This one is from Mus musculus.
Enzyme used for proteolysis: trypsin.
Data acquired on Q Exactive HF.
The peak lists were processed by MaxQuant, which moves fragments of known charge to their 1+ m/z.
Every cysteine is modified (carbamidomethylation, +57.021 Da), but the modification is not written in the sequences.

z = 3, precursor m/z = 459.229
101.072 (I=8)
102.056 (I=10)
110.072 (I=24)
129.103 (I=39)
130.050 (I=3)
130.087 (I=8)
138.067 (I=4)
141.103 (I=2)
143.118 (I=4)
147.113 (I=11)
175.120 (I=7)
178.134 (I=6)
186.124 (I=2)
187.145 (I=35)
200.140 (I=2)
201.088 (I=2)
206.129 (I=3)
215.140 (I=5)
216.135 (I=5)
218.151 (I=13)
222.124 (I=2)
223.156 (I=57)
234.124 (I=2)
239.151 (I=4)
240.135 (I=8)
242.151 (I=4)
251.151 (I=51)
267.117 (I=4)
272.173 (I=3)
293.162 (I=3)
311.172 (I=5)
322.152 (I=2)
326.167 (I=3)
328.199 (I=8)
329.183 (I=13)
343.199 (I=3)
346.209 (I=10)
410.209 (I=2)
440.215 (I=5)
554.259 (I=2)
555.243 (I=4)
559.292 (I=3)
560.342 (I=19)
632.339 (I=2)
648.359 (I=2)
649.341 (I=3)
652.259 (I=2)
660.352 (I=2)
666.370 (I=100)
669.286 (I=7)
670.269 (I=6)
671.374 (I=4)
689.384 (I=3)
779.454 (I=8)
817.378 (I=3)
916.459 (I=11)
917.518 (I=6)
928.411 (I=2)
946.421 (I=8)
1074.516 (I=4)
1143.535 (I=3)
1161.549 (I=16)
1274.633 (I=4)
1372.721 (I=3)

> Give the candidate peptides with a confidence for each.
QKAEDDETLQAK
How sure: 99%

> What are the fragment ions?
147.113 = y1; 218.151 = y2; 346.209 = y3; 560.342 = y5; 689.384 = y6; 328.199 = b3; 129.103 = y1-H2O; 130.087 = y1-NH3; 200.140 = y2-H2O; 329.183 = y3-NH3; 671.374 = y6-H2O; 239.151 = b2-H2O; 240.135 = b2-NH3; 311.172 = b3-NH3; 440.215 = b4-NH3; 554.259 = b5-H2O; 555.243 = b5-NH3; 669.286 = b6-H2O; 670.269 = b6-NH3; 101.072 = a1; 343.199 = int TLQ; 102.056 = E immonium

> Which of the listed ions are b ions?
b3.